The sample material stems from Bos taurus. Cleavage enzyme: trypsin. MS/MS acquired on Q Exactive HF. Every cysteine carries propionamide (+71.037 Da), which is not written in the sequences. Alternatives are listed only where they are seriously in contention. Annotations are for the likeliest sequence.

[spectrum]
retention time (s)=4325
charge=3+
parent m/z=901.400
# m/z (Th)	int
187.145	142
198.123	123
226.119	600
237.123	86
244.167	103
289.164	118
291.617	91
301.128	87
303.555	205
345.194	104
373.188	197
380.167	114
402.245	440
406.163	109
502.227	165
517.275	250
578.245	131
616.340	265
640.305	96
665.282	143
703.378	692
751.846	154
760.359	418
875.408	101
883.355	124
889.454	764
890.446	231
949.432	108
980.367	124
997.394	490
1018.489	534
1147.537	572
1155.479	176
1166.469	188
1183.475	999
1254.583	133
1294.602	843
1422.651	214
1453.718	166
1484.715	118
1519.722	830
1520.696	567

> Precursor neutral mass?
2701.178 Da, from (m/z − 1.00728) × 3.

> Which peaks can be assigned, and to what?
internal PQ-28: 198.12
internal PQ: 226.12
y2: 289.16
internal NW: 301.13
internal PQF: 373.19
b4: 380.17
y3: 402.25
internal FEE: 406.16
internal PQFE: 502.23
y4: 517.28
y5: 616.34
b7: 665.28
y6: 703.38
y12-17^2: 751.85
y12^2: 760.36
b9: 883.36
y7: 889.45
b10-17: 980.37
b10: 997.39
y8: 1018.49
y9: 1147.54
a11: 1155.48
b11: 1183.48
y10: 1294.60
y11: 1422.65
y12: 1519.72

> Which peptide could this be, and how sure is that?
* ANHGPGMSMNWPQFEEWSVDLNR (prob. 99%)